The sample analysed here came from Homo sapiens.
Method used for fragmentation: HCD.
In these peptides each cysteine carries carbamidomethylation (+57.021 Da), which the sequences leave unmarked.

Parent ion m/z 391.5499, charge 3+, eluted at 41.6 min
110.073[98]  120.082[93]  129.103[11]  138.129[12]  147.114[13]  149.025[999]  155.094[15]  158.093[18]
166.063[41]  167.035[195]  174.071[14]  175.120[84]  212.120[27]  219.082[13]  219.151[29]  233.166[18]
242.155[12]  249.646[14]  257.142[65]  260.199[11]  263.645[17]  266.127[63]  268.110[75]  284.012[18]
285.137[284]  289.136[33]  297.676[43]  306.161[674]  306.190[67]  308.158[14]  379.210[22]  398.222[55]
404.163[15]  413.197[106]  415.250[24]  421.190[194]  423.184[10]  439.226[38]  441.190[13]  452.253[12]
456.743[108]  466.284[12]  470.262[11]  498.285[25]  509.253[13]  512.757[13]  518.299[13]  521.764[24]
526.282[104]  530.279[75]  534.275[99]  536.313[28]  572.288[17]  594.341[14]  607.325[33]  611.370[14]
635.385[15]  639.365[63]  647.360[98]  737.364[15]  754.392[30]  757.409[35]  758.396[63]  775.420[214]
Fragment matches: 175.120 [y1+ +R], 306.161 [y2+ +M], 421.190 [y3+ +D], 534.275 [y4+ +L], 647.360 [y5+ +L], 775.420 [y6+ +Q], 456.743 [y7++ +H], 530.279 [y8++ +F], 398.222 [b3+ +IFH], 526.282 [b4+ +Q], 263.645 [b4++], 639.365 [b5+ +L], 158.093 [y1-NH3+], 289.136 [y2-NH3+], 404.163 [y3-NH3+], 757.409 [y6-H2O+], 758.396 [y6-NH3+], 379.210 [y6-H2O++], 521.764 [y8-NH3++], 509.253 [b4-NH3+], 233.166 [a2+], 498.285 [a4+], 611.370 [a5+], 257.142 [int(FH-CO)], 266.127 [int(HQ)], 285.137 [int(FH)], 413.197 [int(FHQ)], 470.262 [int(QLLD)], 110.073 [imm. H], 120.082 [imm. F]
Peptide call: IFHQLLDMR (99%)
Elemental formula: C53H85N15O13S; Calculated monoisotopic mass: 1171.6172 Da; Bonds covered: 8 of 8; Source protein: Large ribosomal subunit protein mL38 (MRPL38, Q96DV4); Taxon: Homo sapiens